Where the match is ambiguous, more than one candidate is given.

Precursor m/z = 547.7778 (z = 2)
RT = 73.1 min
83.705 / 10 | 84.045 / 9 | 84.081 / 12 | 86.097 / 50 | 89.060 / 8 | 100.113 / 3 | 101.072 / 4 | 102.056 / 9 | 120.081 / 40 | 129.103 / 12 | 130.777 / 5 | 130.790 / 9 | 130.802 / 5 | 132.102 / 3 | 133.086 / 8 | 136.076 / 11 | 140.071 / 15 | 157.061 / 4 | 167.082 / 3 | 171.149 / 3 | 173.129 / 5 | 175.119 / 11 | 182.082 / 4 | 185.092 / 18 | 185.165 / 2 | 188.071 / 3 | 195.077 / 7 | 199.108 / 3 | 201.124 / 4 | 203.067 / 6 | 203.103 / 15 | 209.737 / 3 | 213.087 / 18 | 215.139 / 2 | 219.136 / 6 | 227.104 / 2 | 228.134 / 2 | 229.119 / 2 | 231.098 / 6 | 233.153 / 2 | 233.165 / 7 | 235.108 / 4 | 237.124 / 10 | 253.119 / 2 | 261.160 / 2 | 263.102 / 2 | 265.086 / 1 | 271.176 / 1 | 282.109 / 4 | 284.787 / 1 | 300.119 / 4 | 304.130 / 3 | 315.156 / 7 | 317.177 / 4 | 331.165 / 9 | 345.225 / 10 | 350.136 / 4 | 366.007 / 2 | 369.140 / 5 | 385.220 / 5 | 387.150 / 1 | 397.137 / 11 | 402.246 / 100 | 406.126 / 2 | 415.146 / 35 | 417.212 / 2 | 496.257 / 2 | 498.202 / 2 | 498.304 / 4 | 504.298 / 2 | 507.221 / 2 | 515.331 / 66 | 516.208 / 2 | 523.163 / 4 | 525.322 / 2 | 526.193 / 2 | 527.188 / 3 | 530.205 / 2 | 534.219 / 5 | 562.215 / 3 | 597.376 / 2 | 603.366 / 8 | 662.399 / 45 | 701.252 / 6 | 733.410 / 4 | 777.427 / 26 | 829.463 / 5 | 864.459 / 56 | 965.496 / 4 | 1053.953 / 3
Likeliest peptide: ETSDFLGGLR, 0.99
Modifications: none | Chemical formula: C47H75N13O17 | Theoretical neutral mass: 1093.5404 Da | Mass error: +0.6 ppm | Bond coverage: 7 of 9 | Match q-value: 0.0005 | Source protein: Midasin (MDN1, Q9NU22) | Measured neutral mass: 1093.541 Da
Peak identities:
- imm. E-H2O, 84.045
- imm. L/I, 86.097
- a1, 102.056
- imm. F, 120.081
- y1, 175.119
- internal SD, 203.067
- a2, 203.103
- b2-H2O, 213.087
- internal LGG, 228.134
- b2, 231.098
- internal FL-CO, 233.165
- internal DF-CO, 235.108
- internal FL, 261.160
- internal DF, 263.102
- y2-NH3, 271.176
- b3-H2O, 300.119
- y3, 345.225
- internal SDF, 350.136
- y4-NH3, 385.220
- y4, 402.246
- b4-H2O, 415.146
- y5-NH3, 498.304
- y5, 515.331
- b5-H2O, 562.215
- y6, 662.399
- y7, 777.427
- y8, 864.459

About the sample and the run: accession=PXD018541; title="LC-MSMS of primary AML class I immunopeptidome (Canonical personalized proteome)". The sample originates from Homo sapiens. Recorded for this sample: material: leukemic blasts; clinical group: acute myeloid leukemia; extract: MHC class I peptides. Keep in mind that nobody digested this sample with a protease before measuring it. Instrument = Q Exactive HF.